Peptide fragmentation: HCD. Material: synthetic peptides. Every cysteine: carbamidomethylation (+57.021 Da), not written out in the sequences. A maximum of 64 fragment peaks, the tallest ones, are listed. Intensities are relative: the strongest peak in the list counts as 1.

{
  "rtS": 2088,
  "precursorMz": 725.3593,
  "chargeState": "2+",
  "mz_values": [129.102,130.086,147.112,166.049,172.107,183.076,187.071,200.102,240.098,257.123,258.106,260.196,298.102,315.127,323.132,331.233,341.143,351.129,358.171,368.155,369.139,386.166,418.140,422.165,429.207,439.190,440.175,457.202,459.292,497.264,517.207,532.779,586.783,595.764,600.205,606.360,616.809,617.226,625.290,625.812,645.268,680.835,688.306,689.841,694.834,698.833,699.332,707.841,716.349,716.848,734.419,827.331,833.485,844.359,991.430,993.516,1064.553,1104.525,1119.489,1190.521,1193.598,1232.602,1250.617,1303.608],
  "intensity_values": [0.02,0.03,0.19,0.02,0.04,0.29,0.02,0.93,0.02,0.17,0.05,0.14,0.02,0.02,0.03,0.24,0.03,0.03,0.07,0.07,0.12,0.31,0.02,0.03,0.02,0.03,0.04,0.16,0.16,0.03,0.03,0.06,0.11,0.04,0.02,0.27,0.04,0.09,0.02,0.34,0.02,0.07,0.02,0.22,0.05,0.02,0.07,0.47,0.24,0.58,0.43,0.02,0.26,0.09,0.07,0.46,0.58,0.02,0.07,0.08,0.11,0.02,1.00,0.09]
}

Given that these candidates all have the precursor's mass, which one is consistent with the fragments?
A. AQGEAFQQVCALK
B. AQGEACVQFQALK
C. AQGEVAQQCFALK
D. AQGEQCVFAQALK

B (AQGEACVQFQALK).

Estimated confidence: 99%
Peaks accounted for:
129.102 → y1-H2O
130.086 → y1-NH3
147.112 → y1
172.107 → a2
183.076 → b2-NH3
187.071 → internal-GE
200.102 → b2
240.098 → b3-NH3
257.123 → b3
258.106 → internal-GEA
260.196 → y2
315.127 → internal-QGE
331.233 → y3
358.171 → a4
368.155 → b4-H2O
369.139 → b4-NH3
386.166 → b4
418.140 → internal-GEAC
429.207 → a5
439.190 → b5-H2O
440.175 → b5-NH3
457.202 → b5
459.292 → y4
497.264 → y8++
532.779 → y9++
600.205 → b6-NH3
606.360 → y5
616.809 → y11-H2O++
625.812 → y11++
680.835 → y12-H2O++
689.841 → y12++
716.349 → precursor-H2O++
716.848 → precursor-NH3++
734.419 → y6
827.331 → b8-NH3
833.485 → y7
844.359 → b8
991.430 → b9
993.516 → y8
1064.553 → y9
1119.489 → b10
1190.521 → b11
1193.598 → y10
1232.602 → y11-H2O
1250.617 → y11
1303.608 → b12